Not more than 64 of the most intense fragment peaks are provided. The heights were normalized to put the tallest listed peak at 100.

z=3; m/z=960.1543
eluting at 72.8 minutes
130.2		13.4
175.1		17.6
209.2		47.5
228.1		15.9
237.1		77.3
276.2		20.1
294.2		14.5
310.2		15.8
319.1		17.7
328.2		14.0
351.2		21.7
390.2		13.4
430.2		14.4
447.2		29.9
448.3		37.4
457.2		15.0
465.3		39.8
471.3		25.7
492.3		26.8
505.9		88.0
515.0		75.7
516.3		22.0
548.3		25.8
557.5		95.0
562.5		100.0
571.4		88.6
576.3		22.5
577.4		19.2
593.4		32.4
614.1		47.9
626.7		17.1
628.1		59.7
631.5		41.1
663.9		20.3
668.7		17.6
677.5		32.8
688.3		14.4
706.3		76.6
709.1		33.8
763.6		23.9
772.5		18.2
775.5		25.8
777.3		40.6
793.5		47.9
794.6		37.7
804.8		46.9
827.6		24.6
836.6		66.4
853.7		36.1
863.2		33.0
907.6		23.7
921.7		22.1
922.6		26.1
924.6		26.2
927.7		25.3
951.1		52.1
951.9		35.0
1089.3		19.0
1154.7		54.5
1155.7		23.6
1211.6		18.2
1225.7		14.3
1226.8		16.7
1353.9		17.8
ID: HVLDHTTHSLIVGDQATEFAIQNGFK (very strong, 99%)
Elemental formula: C128H196N36O40 | Precursor error: +0.0 ppm | Intensity explained: 44% | Protein match: N4-(Beta-N-acetylglucosaminyl)-L-asparaginase (FOXG_04115, A0A0J9UQX1) | Protein's organism: Fusarium oxysporum
Assignments:
294.2 → y2
351.2 → y3
593.4 → y5
706.3 → y6
777.3 → y7
924.6 → y8
1154.7 → y10
1225.7 → y11
237.1 → b2
515.0 → b9++
571.4 → b10++
628.1 → b11++
827.6 → b15++
863.2 → b16++
130.2 → y1-NH3
276.2 → y2-H2O
576.3 → y5-NH3
907.6 → y8-NH3
209.2 → a2
447.2 → b4-H2O or y4-H2O
465.3 → y4 or b4
471.3 → b8++ or b13+++
677.5 → b12++ or y12++
763.6 → y14++ or b14++
1353.9 → b12 or y12
1155.7 → y10 iso1

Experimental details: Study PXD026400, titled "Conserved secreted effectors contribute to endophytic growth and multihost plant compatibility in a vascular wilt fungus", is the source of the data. Biological source: Fusarium oxysporum f. sp. lycopersici 4287. Sample conditions: strain: 4287; extract: secreted proteins, 3 kDa cutoff concentrate, in-gel trypsin digest. The digesting enzyme was trypsin. Instrument: LTQ Orbitrap Elite. Fragment masses are of low resolution, good to about 0.5 m/z.